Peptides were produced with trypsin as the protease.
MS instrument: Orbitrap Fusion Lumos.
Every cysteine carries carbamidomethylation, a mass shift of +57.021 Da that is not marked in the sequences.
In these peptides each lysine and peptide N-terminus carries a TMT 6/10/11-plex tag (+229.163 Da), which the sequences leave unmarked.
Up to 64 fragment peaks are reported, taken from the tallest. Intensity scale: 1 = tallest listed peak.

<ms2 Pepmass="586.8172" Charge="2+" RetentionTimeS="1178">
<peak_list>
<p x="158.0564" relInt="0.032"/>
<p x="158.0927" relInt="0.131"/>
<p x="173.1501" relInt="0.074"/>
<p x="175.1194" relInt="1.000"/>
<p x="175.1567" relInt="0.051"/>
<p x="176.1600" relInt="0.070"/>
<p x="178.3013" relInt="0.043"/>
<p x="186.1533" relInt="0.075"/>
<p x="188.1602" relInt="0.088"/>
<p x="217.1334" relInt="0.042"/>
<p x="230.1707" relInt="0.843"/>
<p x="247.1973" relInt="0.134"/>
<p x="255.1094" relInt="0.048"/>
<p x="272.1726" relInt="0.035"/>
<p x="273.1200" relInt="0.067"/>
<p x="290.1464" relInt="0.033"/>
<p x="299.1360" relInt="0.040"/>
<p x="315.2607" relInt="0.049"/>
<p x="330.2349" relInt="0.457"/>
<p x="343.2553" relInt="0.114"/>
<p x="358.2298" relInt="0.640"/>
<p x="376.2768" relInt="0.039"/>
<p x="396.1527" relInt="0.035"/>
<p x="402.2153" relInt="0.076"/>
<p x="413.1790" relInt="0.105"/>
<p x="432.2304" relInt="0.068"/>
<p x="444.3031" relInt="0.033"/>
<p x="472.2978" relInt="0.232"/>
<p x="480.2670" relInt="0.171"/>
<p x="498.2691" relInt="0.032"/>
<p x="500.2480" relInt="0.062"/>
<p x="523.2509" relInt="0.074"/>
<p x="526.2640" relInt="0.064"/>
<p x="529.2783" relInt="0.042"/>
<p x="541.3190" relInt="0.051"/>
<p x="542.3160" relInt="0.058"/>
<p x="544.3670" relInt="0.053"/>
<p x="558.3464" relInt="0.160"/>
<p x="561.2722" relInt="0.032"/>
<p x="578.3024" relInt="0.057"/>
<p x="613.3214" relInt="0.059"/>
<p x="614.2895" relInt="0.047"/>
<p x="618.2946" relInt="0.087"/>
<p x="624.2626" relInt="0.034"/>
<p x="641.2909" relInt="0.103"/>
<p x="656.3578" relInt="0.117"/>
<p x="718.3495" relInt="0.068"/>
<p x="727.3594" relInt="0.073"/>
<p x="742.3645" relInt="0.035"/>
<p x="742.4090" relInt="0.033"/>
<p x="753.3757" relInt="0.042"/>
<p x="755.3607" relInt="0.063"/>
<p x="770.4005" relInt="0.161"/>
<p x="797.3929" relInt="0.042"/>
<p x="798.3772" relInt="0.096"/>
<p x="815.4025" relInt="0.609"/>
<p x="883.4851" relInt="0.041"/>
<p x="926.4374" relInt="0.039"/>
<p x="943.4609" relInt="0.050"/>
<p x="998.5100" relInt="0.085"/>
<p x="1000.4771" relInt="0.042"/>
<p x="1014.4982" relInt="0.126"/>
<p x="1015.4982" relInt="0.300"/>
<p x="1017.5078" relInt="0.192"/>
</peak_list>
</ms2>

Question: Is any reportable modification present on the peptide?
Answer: No, nothing to report.

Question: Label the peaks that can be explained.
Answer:
  175.1194 y1 +R
  290.1464 y2 +D
  718.3495 y6
  815.4025 y7 +P
  358.2298 b1 +Q
  542.3160 b3 +PS
  656.3578 b4 +N
  770.4005 b5 +N
  883.4851 b6 +L
  998.5100 b7 +D
  158.0927 y1-NH3
  273.1200 y2-NH3
  500.2480 y4-NH3
  614.2895 y5-NH3
  797.3929 y7-H2O
  798.3772 y7-NH3
  753.3757 b5-NH3
  330.2349 a1
  742.4090 a5
  578.3024 precursor-NH3²⁺
  299.1360 int PSN
  413.1790 int PSNN
  526.2640 int PSNNL
  641.2909 int PSNNLD
  230.1707 intact tag

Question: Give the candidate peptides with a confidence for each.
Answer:
* QPSNNLDR [near certain, 99%]